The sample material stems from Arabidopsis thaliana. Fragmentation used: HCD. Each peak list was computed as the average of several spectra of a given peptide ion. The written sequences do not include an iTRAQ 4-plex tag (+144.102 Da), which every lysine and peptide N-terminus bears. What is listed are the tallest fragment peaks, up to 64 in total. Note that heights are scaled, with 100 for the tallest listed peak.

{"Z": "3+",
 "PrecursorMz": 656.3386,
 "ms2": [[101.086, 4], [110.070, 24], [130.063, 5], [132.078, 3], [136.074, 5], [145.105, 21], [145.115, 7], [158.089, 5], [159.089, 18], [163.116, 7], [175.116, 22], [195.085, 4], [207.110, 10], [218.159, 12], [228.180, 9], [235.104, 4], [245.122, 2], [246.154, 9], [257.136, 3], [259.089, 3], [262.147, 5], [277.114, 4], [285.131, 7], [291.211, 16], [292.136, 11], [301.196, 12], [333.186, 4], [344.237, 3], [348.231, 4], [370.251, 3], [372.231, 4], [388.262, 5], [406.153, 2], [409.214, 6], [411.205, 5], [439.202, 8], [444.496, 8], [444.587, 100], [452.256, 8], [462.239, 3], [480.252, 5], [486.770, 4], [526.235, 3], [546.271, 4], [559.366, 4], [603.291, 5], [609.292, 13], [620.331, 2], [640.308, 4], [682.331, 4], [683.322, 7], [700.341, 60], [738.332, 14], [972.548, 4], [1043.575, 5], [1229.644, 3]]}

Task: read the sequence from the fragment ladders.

The precursor sits at m/z 656.3386 with charge 3+, so the neutral mass is 1965.994 Da.

y series, reading in from the C-terminus, initial value water plus a proton (19.018):
y1 175.116: +156.098 = R
y2 262.147: +87.031 = S
y3 409.214: +147.067 = F
y4 546.271: +137.057 = H
y5 603.291: +57.020 = G
y6 700.341: +97.050 = P
y8 1043.575: +343.234 = possibly A + K(+144.10) (order not shown)
y9 1229.644: +186.069 = W
From the last y ion to the intact peptide (MH+): 737.36 = a gap, not read here

The b ladder begins at 1.007 (a proton) and is read from the N-terminus:
b1 246.154: +245.147 = T with the terminal +144.10
b2 333.186: +87.032 = S
b3 480.252: +147.066 = F
b4 609.292: +129.040 = E
b5 738.332: +129.040 = E

Partial sequence: TSFEEW[gap 343.234]PGHFSR.

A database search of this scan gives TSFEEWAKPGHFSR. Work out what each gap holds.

AK(itraq4) weighs 343.234, for the gap of 343.234.
Its calculated mass is 1965.994 Da, and the precursor gives 1965.994.

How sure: 0.99
What each peak is: 700.341 is y6; 110.070 is imm(H); 175.116 is y1; 145.105 is whole tag; 159.089 is imm(W); 738.332 is b5; 609.292 is b4; 218.159 is a1; 292.136 is int(PGH); 207.110 is int(SF-CO); 246.154 is b1; 452.256 is a3; 439.202 is int(PGHF); 683.322 is y6-NH3; 285.131 is int(HF); 409.214 is y3; 158.089 is y1-NH3; 603.291 is y5; 262.147 is y2; 1043.575 is y8; 480.252 is b3; 195.085 is int(GH); 333.186 is b2; 235.104 is int(SF); 682.331 is y6-H2O; 486.770 is y7 2+; 277.114 is int(FE); 546.271 is y4; 259.089 is int(EE); 344.237 is int(AK); 462.239 is b3-H2O; 257.136 is int(HF-CO); 526.235 is int(PGHFS); 1229.644 is y9; 370.251 is int(KP); 406.153 is int(FEE); 245.122 is y2-NH3